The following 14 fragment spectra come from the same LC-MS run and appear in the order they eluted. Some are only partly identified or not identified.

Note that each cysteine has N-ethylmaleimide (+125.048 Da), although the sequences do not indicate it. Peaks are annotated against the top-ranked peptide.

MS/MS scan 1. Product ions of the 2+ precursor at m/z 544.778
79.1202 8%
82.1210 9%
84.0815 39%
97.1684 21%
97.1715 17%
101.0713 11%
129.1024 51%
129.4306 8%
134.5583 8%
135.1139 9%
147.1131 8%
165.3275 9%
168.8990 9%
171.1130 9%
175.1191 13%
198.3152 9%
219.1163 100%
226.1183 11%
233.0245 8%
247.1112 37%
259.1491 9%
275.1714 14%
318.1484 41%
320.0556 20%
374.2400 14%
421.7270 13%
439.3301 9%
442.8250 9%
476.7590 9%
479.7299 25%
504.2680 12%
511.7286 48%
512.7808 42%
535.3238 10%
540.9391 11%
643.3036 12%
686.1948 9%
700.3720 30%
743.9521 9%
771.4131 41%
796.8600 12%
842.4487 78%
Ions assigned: -
Candidate peptides: unknown

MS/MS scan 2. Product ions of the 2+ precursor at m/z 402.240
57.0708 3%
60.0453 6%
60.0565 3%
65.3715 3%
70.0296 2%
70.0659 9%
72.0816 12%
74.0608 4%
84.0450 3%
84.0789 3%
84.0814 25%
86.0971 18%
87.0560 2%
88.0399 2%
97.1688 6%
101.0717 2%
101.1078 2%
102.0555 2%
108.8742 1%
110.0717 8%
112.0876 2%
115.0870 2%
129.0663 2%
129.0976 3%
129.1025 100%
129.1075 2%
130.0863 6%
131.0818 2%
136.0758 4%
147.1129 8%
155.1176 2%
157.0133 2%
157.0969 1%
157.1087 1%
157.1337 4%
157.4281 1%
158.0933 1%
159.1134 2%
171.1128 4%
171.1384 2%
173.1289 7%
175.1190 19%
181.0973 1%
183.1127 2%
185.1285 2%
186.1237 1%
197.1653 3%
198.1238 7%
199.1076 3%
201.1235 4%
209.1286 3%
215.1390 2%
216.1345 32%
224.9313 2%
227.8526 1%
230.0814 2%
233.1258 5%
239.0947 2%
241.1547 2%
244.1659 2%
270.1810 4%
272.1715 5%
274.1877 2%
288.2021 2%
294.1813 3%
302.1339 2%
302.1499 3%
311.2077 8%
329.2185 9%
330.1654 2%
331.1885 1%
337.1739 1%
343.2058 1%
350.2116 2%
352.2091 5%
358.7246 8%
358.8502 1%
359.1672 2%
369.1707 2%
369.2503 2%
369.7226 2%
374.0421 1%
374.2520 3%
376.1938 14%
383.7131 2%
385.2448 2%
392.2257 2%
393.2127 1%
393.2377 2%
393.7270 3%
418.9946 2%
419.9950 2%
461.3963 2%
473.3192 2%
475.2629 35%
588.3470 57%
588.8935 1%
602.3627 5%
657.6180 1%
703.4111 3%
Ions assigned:
  175.1190 y1
  376.1938 y3
  475.2629 y4
  588.3470 y5
  358.7246 y6^2
  216.1345 b2
  329.2185 b3
  157.1087 y1-H2O
  158.0933 y1-NH3
  359.1672 y3-NH3
  350.2116 y6-NH3^2
  198.1238 b2-H2O
  199.1076 b2-NH3
  311.2077 b3-H2O
  60.0453 a1
  393.2377 precursor-H2O^2
  393.7270 precursor-NH3^2
  72.0816 Imm-V
  84.0814 Imm-K-NH3
  86.0971 Imm-L/I
  87.0560 Imm-N
  101.1078 Imm-K
  112.0876 Imm-R-NH3
Candidate peptides:
1. SKLVSNR [fairly confident, 90%]
Calculated mass: 802.4661 Da; Explained intensity: 47%; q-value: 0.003; Order taken from the database: S5-N6

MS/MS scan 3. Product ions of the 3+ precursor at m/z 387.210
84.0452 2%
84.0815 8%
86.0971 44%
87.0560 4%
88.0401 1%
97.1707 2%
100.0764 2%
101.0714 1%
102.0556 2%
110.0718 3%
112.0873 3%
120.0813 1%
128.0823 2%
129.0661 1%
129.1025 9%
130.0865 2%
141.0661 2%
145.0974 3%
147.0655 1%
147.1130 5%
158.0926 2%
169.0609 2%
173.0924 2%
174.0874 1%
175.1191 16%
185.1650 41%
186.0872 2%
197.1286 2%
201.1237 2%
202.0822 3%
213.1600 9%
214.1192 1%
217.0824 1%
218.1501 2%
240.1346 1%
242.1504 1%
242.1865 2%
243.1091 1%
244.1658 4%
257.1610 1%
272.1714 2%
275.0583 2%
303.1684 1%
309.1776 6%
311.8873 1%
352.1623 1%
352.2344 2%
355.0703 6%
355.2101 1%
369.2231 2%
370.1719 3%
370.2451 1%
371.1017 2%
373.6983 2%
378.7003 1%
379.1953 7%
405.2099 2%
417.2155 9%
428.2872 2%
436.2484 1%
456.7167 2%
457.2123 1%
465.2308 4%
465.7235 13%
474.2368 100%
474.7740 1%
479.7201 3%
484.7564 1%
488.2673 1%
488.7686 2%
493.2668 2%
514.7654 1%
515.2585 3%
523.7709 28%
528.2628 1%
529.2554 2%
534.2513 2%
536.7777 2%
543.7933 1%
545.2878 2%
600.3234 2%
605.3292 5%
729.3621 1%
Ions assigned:
  175.1191 y1
  309.1776 y5^2
  373.6983 y6^2
  417.2155 y7^2
  474.2368 y8^2
  523.7709 y9^2
  213.1600 b2
  158.0926 y1-NH3
  600.3234 y5-NH3
  729.3621 y6-NH3
  465.2308 y8-H2O^2
  465.7235 y8-NH3^2
  514.7654 y9-H2O^2
  515.2585 y9-NH3^2
  185.1650 a2
  174.0874 internal NS-CO
  186.0872 internal AN
  202.0822 internal NS
  214.1192 internal VN
  217.0824 internal SE
  84.0452 Imm-E-H2O
  86.0971 Imm-L/I
  87.0560 Imm-N
  102.0556 Imm-E
  112.0873 Imm-R-NH3
Candidate peptides:
1. LVNSEANTRR [fairly confident, 95%]
Calculated mass: 1158.6105 Da; Explained intensity: 70%; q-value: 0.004; Species: Drosophila melanogaster; Order taken from the database: A6-R9

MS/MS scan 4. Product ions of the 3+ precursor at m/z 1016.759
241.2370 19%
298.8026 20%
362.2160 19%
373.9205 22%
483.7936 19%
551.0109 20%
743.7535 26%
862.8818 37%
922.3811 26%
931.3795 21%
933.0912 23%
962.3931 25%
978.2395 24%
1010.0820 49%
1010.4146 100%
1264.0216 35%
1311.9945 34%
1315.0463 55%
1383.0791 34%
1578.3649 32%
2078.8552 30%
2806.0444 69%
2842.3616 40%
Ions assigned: -
Candidate peptides: none found

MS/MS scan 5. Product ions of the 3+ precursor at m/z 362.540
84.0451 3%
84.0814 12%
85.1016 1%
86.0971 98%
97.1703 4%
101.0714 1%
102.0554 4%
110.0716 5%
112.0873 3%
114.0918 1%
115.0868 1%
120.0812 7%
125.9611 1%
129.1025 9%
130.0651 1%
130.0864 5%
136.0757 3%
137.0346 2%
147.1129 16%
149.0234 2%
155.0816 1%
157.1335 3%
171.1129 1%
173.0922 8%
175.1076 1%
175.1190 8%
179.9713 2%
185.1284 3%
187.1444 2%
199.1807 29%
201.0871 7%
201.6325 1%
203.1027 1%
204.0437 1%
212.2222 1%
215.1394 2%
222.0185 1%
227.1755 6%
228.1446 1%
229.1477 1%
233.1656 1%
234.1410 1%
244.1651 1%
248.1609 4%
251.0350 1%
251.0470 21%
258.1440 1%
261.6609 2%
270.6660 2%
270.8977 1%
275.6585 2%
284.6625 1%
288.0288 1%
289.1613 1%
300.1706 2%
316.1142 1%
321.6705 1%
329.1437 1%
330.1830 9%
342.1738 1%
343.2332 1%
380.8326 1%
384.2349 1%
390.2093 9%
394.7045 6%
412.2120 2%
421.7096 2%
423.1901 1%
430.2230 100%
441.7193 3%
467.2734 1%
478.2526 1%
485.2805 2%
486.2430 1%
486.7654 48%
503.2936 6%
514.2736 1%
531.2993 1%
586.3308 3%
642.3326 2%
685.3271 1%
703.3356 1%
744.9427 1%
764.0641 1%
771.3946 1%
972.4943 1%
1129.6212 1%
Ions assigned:
  175.1190 y1
  201.6325 y3^2
  531.2993 y4
  330.1830 y5^2
  394.7045 y6^2
  430.2230 y7^2
  486.7654 y8^2
  227.1755 b2
  514.2736 y4-NH3
  642.3326 y5-NH3
  321.6705 y5-NH3^2
  421.7096 y7-NH3^2
  478.2526 y8-NH3^2
  199.1807 a2
  157.1335 internal LA-CO
  173.0922 internal AE-CO
  185.1284 internal LA
  201.0871 internal AE
  228.1446 internal AR
  329.1437 internal AEQ
  84.0451 Imm-E-H2O
  86.0971 Imm-L/I
  101.0714 Imm-Q
  102.0554 Imm-E
  112.0873 Imm-R-NH3
Candidate peptides:
1. LLAEQEARR [confident, 98%]
Calculated mass: 1084.5989 Da; Explained intensity: 67%; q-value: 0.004; Species: Drosophila melanogaster; Order taken from the database: A7-R8

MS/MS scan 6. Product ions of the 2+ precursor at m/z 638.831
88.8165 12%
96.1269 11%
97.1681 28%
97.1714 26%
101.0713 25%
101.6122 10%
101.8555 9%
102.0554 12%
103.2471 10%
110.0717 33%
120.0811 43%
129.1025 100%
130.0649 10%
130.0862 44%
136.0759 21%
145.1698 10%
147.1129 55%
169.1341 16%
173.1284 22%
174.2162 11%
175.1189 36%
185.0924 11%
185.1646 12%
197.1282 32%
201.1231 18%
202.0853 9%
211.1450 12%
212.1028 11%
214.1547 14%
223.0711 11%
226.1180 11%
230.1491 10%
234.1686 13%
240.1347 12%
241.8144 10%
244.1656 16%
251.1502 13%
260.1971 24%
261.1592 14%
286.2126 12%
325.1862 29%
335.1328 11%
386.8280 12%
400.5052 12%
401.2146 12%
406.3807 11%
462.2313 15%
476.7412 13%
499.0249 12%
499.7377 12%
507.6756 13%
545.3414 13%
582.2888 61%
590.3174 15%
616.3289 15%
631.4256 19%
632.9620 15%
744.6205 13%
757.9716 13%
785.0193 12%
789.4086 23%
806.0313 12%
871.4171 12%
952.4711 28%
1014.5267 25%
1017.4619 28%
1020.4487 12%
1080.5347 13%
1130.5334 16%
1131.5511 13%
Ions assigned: -
Candidate peptides: unassigned

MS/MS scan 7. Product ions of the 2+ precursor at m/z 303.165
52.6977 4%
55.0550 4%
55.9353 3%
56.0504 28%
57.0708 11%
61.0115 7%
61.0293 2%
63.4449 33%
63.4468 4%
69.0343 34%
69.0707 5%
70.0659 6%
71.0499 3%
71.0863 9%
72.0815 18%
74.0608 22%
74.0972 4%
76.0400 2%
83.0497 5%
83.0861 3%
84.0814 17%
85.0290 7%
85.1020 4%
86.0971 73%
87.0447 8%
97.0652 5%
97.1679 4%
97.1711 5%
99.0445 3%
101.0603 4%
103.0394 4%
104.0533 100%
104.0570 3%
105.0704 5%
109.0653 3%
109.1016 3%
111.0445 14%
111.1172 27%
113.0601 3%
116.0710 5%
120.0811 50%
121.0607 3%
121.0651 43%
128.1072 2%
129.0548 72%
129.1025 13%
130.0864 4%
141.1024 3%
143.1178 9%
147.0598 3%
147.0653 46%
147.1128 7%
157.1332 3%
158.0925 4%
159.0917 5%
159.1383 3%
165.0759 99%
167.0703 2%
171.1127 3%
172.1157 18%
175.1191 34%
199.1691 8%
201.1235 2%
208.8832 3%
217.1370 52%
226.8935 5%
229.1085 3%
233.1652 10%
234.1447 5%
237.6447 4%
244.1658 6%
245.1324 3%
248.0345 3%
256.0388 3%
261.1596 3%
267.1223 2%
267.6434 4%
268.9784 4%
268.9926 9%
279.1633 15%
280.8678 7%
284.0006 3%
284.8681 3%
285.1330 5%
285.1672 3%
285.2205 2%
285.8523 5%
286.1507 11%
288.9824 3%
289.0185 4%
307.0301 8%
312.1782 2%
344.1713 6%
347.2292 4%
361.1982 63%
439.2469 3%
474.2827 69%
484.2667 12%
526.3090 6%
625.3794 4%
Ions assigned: -
Candidate peptides: not identified

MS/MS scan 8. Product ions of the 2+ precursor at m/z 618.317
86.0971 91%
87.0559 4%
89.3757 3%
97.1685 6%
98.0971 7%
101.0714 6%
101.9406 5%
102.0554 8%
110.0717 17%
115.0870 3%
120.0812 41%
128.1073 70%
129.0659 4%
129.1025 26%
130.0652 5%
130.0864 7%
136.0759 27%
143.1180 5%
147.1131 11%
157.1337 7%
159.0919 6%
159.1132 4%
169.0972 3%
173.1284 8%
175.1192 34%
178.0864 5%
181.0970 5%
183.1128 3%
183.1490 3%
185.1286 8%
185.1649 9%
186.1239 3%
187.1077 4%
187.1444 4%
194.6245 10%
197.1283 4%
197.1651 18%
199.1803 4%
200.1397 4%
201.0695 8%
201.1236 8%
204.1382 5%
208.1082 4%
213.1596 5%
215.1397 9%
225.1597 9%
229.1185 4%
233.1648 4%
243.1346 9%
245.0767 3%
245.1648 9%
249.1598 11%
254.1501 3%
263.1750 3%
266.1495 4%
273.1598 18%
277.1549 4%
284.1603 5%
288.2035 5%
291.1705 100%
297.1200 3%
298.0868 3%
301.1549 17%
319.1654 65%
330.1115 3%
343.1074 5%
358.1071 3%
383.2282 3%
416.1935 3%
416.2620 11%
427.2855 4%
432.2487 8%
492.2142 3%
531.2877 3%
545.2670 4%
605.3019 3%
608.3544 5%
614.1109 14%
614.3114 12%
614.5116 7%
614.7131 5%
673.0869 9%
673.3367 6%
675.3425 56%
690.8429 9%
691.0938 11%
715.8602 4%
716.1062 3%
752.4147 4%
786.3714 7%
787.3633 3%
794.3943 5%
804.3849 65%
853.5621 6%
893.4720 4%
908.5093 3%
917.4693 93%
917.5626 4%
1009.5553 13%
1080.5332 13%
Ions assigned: -
Candidate peptides: no peptide assigned

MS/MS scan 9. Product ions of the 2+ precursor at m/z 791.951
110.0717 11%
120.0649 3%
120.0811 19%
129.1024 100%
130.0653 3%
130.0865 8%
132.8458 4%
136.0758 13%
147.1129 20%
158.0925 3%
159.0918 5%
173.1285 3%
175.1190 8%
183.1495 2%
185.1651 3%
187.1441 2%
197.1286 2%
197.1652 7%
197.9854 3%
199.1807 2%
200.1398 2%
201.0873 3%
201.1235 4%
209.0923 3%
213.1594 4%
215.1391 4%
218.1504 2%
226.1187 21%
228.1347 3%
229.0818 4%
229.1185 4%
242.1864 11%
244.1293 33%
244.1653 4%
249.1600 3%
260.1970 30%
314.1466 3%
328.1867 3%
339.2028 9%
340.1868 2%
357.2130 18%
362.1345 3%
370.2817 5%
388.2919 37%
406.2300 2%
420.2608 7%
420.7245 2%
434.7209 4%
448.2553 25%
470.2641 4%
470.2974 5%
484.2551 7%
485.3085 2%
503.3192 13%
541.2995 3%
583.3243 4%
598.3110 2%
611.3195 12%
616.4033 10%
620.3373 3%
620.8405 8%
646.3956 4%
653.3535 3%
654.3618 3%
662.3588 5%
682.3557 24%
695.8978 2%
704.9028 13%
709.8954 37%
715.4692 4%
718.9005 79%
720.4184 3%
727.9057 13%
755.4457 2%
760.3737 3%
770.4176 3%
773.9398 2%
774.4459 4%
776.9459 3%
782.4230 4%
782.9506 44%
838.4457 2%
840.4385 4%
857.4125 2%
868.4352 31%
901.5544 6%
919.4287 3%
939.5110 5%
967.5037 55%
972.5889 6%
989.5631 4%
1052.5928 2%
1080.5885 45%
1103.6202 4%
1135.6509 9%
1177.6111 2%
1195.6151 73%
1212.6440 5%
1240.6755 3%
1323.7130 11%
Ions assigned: -
Candidate peptides: none found

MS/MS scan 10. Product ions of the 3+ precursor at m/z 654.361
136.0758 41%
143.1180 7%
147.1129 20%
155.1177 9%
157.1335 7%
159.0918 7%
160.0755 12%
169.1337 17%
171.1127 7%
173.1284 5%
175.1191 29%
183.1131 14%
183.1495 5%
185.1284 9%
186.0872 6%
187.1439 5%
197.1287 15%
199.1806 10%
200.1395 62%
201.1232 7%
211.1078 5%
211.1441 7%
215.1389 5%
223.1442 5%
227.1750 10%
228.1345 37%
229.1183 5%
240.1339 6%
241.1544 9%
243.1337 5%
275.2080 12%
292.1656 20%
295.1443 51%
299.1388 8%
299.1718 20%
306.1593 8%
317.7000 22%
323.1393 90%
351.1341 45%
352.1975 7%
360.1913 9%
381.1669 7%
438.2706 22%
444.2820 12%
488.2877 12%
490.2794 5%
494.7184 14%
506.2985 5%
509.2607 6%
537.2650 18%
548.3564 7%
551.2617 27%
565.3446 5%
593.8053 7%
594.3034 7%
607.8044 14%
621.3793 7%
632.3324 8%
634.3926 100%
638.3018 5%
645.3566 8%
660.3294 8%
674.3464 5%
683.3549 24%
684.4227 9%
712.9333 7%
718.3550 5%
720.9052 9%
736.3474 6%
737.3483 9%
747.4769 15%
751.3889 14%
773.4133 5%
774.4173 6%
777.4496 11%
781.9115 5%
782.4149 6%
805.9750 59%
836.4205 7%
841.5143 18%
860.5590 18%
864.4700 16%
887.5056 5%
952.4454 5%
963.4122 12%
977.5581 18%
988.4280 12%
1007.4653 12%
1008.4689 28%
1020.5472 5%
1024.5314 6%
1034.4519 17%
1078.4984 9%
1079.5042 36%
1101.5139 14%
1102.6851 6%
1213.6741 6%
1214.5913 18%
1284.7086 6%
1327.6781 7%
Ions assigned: -
Candidate peptides: unidentified

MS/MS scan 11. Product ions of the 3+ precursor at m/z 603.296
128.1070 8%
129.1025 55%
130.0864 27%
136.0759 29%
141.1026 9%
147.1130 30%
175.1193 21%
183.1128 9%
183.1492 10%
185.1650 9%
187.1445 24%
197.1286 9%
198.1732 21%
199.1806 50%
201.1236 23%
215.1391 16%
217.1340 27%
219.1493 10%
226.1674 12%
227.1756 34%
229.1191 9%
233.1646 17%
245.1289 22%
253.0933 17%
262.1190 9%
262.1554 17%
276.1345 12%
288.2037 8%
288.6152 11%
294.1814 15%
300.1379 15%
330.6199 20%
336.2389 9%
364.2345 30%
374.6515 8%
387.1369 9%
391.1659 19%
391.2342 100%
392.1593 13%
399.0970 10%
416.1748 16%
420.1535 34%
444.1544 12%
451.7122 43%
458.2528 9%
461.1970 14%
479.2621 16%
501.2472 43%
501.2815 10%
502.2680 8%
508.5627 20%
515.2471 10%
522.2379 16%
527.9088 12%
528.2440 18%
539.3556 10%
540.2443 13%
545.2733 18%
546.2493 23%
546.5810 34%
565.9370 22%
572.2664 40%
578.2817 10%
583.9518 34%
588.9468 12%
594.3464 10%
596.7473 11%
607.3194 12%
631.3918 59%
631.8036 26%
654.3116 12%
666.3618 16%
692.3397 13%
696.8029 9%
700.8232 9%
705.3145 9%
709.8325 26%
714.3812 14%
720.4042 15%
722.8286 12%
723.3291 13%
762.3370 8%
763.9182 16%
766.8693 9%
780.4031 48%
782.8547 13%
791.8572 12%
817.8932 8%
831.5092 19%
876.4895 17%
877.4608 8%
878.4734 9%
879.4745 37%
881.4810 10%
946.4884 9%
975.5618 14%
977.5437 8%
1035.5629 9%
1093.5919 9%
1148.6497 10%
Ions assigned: -
Candidate peptides: not identified

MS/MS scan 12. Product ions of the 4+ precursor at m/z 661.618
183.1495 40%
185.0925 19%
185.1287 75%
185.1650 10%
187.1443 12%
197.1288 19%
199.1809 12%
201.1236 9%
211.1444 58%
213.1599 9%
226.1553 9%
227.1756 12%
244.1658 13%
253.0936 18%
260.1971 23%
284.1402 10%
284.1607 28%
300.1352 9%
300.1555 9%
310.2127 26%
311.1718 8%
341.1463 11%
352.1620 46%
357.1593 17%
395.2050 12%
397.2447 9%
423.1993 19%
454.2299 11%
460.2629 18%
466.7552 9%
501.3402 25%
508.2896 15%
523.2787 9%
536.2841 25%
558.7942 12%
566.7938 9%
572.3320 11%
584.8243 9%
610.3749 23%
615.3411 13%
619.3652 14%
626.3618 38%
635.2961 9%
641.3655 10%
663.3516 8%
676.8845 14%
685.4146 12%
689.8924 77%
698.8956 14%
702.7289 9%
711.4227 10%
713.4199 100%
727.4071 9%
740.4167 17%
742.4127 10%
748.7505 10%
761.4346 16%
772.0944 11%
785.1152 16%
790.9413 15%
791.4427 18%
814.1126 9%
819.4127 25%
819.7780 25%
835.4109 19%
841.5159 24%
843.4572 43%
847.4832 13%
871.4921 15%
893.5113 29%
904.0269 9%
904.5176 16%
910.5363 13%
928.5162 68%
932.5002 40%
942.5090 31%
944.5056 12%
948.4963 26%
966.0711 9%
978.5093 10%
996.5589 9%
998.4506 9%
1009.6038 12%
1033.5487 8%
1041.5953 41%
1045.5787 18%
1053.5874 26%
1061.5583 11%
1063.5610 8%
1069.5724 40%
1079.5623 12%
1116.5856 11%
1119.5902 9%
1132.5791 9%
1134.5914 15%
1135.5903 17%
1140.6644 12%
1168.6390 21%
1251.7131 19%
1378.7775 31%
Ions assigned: -
Candidate peptides: unidentified

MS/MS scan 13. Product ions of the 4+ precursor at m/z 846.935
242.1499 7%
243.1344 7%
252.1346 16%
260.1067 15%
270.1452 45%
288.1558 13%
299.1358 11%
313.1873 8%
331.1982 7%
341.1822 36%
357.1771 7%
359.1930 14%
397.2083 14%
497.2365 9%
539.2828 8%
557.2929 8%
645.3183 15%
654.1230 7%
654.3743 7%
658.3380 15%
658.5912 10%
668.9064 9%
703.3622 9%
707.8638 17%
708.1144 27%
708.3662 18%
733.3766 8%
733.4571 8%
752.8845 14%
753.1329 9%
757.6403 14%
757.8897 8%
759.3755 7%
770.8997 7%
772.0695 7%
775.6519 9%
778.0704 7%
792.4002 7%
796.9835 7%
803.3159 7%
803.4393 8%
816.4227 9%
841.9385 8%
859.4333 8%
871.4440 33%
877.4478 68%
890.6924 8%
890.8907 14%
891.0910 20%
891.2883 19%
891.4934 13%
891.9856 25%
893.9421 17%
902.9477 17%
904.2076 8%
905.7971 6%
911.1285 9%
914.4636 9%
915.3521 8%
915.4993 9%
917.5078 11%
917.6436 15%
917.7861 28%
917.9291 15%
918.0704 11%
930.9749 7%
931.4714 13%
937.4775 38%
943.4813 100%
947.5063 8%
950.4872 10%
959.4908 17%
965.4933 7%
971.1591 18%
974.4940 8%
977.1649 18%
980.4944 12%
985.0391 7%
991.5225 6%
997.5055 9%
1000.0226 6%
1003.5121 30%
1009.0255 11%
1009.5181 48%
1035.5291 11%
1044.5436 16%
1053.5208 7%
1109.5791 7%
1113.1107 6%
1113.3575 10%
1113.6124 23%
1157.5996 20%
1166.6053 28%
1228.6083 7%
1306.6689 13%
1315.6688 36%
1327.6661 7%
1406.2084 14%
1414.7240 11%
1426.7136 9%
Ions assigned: -
Candidate peptides: no confident match

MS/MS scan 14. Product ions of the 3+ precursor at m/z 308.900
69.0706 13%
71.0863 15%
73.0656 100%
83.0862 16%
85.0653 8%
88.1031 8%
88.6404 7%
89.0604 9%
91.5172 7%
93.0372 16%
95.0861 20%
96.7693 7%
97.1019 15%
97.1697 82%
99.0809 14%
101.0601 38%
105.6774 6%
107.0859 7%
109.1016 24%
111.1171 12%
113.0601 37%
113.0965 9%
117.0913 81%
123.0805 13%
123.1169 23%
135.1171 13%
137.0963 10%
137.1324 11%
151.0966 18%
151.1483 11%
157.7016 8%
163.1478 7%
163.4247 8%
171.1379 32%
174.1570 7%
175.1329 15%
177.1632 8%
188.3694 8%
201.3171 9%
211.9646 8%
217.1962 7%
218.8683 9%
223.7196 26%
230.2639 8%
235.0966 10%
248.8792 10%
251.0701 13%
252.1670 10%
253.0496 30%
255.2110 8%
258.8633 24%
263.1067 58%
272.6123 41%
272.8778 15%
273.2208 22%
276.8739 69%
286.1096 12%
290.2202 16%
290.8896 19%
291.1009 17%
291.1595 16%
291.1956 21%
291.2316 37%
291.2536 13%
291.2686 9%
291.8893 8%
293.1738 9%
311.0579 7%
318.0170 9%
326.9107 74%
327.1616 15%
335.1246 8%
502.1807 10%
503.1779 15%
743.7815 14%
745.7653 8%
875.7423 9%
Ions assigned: -
Candidate peptides: unassigned

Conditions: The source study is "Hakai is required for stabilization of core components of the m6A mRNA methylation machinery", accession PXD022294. Biological source: Drosophila melanogaster. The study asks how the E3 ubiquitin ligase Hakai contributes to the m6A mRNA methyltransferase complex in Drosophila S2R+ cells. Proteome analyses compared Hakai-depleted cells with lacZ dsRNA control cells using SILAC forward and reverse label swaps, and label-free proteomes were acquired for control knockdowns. Experimental condition: strain: S2R+; material: cells; genotype: control knockdown (lacZ dsRNA). The proteins were cleaved with trypsin. Acquired on Q Exactive Plus with HCD.